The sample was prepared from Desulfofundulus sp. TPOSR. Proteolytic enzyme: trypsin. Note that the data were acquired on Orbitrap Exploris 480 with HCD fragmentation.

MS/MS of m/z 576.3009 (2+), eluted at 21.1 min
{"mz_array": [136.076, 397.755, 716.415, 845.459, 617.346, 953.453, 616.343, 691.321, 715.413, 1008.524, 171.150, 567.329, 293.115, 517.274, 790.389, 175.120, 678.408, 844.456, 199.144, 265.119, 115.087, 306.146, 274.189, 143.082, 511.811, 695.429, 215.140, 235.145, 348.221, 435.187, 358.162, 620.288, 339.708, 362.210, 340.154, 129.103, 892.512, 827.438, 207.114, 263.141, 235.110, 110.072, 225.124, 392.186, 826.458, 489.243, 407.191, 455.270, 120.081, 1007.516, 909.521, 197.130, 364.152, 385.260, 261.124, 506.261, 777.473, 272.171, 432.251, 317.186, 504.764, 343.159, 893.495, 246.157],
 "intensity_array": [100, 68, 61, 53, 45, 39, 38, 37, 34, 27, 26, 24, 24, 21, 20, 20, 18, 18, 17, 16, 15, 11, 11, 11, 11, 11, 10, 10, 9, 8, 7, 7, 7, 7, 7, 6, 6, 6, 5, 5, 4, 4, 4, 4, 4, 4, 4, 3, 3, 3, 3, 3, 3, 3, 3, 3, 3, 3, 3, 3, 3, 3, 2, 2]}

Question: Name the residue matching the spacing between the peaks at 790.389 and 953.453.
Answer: Between the peaks lies a gap of 163.064, matching tyrosine (Y), for which the residue mass is 163.063.

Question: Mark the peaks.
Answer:
175.120  y1
489.243  y4
620.288  y5
691.321  y6
790.389  y7
953.453  y8
199.144  b2
362.210  b3
171.150  a2
136.076  imm(Y)

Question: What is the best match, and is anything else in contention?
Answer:
1. VVYVAMNAER - 0.99

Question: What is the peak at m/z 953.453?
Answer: The peak at m/z 953.453 is the ion y8, which here means the last 8 residues (YVAMNAER), charge 1+.

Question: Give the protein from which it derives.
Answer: Large subunit ribosomal protein L7A (SAMN02745219_03276, A0A1M6LZF7, Desulfofundulus thermosubterraneus), residues 45 to 54.